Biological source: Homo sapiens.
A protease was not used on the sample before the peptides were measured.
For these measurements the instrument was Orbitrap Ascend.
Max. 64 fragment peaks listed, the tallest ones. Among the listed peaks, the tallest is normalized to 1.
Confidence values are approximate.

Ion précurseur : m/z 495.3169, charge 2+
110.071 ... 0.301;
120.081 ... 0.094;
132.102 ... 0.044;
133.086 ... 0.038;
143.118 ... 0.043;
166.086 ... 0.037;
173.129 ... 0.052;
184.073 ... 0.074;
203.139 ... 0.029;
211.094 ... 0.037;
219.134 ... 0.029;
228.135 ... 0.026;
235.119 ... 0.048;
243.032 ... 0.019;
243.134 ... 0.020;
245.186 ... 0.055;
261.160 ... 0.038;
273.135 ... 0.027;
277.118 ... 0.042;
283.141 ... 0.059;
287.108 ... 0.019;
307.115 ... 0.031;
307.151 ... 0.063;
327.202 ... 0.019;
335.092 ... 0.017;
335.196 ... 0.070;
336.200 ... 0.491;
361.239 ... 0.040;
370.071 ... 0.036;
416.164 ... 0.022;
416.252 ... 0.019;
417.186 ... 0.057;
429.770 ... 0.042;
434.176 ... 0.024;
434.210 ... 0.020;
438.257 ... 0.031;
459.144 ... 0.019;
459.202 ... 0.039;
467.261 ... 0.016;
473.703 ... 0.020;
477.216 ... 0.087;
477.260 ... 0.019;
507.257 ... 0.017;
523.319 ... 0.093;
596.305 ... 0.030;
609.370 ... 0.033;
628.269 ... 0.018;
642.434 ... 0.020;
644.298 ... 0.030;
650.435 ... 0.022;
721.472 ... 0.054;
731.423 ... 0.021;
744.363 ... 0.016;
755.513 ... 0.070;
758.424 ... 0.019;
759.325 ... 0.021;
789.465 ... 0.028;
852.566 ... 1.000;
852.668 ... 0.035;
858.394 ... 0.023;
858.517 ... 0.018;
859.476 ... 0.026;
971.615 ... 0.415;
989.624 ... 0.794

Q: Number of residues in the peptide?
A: A total of 9 residues.

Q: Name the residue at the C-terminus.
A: Leucine or isoleucine, i.e. L/I.

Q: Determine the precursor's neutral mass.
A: 988.619 Da. Working: subtract the proton mass 1.00728 from the m/z, then multiply by 2.

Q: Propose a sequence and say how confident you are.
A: HPIRLGLAL
Confidence: firm, 99%
Not ruled out: none

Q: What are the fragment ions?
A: 132.102 (y1) | 203.139 (y2) | 642.434 (y6) | 755.513 (y7) | 852.566 (y8) | 235.119 (b2) | 429.770 (b8(2+)) | 989.624 (precursor) | 650.435 (int(PIRLGL)) | 110.071 (immonium H)

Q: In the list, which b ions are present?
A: b2 and b8.

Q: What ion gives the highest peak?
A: The ion observed at m/z 852.566 is y8. It represents the last 8 residues (PIRLGLAL), charge 1+.

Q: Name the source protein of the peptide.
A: 14-3-3 protein eta (YWHAH, Q04917), residues 169 to 177; it is shared, with other genes numbering 5.